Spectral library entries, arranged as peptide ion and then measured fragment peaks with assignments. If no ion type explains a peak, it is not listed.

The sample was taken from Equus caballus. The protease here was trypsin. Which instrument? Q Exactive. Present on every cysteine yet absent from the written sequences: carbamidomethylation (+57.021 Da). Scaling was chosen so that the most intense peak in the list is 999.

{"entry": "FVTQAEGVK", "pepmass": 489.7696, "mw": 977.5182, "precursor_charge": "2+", "mzs": [101.0719, 102.0559, 120.0815, 129.1029, 130.0869, 147.1135, 212.1039, 219.1502, 230.1144, 247.1448, 258.1097, 301.1530, 303.2038, 329.1840, 432.2469, 458.2383, 503.2848, 631.3456, 732.3911, 831.4639], "intensities": [24, 19, 999, 131, 98, 128, 17, 299, 55, 43, 16, 16, 71, 27, 32, 23, 83, 24, 178, 21], "ann": ["imm Q", "imm E", "imm F", "y1-H2O", "y1-NH3", "y1", "int(TQ-H2O)", "a2", "int(TQ)", "b2", "int(AEG)", "int(TQA)", "y3", "int(VTQ)", "y4", "b4-H2O", "y5", "y6", "y7", "y8"]}
Certainty: confident

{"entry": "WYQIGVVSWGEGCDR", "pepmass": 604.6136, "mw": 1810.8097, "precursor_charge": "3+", "mzs": [101.0716, 102.0556, 136.0761, 158.0928, 159.0921, 175.1194, 187.1082, 246.1240, 273.1202, 274.1187, 290.1466, 292.1301, 299.1727, 322.1562, 350.1506, 431.6623, 450.1779, 461.1841, 478.2110, 490.1731, 507.1996, 636.2415, 693.2635, 747.3864, 879.3434, 966.3751, 1065.4431], "intensities": [113, 39, 147, 34, 999, 267, 39, 120, 43, 75, 44, 92, 34, 128, 71, 44, 50, 42, 91, 43, 347, 127, 694, 68, 150, 218, 40], "ann": ["imm Q", "imm E", "imm Y", "y1-NH3", "imm W", "y1", "int(VS)", "int(SW-CO)", "y2-NH3", "int(SW)", "y2", "int(YQ)", "int(QIG)", "a2", "b2", "y7-NH3++", "y3", "b3-NH3", "b3", "y4-NH3", "y4", "y5", "y6", "b6", "y7", "y8", "y9"]}
Certainty: confident